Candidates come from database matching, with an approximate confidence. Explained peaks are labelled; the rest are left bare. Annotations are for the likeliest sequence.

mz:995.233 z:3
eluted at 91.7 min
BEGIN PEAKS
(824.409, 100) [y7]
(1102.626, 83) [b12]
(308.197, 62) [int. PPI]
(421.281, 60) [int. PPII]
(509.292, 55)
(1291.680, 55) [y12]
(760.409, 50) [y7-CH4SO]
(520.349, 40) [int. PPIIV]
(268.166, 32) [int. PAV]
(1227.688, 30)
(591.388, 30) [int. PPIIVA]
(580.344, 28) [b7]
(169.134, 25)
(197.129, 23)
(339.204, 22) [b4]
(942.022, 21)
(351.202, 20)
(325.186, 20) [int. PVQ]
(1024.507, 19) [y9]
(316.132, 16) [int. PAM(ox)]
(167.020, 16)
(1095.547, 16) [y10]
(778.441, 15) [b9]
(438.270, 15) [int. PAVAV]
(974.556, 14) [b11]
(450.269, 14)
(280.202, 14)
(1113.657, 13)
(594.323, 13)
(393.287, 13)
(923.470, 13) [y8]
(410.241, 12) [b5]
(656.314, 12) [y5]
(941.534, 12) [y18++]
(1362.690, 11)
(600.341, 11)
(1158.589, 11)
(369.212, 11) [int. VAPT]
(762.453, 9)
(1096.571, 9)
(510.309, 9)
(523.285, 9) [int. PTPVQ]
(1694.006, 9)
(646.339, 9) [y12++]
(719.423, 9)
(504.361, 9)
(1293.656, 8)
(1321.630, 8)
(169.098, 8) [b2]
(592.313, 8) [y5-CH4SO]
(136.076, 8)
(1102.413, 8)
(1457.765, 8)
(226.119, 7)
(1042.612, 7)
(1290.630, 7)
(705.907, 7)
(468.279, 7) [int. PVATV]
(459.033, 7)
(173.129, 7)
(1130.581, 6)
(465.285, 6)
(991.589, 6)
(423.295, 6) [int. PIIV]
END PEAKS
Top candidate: APAVAVAPTPVQPPIIVAPVATVPAM(ox)PQEK(+8)
Posterior probability: 90%
Mods: oxidation on M26 and a heavy SILAC label on K30 | Chemical formula: C131[13C]6H227N31[15N]2O38S | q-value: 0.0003 | Source protein: Ribosome-binding protein 1 (RRBP1, Q9P2E9) | Residues: 102-131 | Organism: Homo sapiens | Precursor neutral mass: 2982.677 Da

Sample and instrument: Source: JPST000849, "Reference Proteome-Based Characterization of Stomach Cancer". Sample from Homo sapiens. Recorded for this sample: strain: SNU-1; material: cells; health: stomach cancer; fraction: fraction 7. Proteins were digested with trypsin. The measurements used Q Exactive as the mass spectrometer and HCD for fragmentation.